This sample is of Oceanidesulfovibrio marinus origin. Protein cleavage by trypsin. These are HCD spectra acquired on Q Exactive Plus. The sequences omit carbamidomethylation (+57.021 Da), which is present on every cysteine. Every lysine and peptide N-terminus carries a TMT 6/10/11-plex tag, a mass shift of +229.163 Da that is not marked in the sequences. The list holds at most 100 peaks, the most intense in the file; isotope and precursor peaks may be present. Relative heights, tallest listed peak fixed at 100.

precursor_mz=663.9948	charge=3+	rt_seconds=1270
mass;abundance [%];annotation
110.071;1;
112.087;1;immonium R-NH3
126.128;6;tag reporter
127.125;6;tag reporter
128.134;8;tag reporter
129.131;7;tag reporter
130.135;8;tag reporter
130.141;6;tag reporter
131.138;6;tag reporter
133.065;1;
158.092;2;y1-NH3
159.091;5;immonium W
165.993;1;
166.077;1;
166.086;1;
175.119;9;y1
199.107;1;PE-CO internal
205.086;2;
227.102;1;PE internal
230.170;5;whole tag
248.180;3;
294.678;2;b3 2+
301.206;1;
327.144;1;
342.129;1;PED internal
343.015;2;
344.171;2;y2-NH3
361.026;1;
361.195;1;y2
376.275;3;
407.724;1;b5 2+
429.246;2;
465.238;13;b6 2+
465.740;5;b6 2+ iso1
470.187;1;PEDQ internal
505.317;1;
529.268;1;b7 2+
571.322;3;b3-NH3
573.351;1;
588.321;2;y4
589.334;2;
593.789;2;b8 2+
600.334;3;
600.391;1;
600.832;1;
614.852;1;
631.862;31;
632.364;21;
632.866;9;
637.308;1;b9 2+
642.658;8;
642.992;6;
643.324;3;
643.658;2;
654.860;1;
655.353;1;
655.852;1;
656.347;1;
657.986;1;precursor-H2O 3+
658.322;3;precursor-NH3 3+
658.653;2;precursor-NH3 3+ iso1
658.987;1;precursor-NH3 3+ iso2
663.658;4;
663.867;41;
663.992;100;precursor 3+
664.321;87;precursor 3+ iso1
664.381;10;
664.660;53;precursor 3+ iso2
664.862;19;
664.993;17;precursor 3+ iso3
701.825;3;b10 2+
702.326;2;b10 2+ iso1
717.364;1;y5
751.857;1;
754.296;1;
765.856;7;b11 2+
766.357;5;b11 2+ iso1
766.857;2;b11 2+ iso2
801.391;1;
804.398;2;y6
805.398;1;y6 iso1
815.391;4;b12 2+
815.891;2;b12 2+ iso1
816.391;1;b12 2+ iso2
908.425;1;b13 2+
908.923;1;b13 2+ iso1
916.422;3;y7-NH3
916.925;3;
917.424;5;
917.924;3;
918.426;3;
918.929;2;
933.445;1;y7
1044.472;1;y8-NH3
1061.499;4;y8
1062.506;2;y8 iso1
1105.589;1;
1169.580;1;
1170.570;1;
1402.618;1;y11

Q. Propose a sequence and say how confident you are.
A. MARPEDQESEQVWR
Assignment confidence: almost certain

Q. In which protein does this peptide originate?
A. Ribonuclease II (DQK91_04835, A0A6P1ZNT8), residues 219 to 232 (not unique: other genes encoding it, 1).